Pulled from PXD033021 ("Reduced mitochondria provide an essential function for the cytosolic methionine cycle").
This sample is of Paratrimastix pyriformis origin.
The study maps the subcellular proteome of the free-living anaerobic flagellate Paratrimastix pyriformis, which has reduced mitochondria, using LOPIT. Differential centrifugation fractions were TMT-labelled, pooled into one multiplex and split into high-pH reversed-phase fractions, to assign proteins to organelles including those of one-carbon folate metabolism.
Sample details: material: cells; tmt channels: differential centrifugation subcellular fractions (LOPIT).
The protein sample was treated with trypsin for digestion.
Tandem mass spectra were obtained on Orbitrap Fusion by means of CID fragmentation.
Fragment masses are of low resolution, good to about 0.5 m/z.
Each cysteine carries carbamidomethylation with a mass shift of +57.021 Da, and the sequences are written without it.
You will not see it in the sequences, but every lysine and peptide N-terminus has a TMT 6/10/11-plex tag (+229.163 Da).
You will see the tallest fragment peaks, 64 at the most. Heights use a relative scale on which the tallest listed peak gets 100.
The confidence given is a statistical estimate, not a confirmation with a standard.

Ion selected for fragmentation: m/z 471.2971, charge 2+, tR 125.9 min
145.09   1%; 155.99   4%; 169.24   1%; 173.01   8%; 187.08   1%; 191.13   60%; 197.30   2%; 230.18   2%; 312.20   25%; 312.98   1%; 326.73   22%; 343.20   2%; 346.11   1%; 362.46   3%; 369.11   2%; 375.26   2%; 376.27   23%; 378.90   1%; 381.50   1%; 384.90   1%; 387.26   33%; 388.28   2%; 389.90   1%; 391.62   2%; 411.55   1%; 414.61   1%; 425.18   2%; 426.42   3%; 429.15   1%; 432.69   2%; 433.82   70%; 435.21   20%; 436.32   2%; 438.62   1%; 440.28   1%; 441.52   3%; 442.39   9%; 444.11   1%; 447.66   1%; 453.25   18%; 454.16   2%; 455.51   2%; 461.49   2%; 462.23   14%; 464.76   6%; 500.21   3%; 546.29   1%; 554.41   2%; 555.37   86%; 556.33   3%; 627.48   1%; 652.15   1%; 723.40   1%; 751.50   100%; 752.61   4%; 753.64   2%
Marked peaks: 191.13 (y2 +DG), 387.26 (y4 +PV), 500.21 (y5 +L), 442.39 (b2 +IV), 555.37 (b3 +L), 751.50 (b5 +PV), 173.01 (y2-H2O), 369.11 (y4-H2O), 462.23 (precursor-H2O 2+), 388.28 (y4 M+1), 556.33 (b3 M+1), 752.61 (b5 M+1)
Interpretation: IVLPVDG
Confidence in the match: 0.98
Modified residues: only the fixed ones; Precursor mass error: +0.0 ppm; Matched intensity: 57%; Backbone bonds with an ion: 3 of 6; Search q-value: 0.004; Observed mass: 940.580 Da; Peptide ends: one end was not made by the enzyme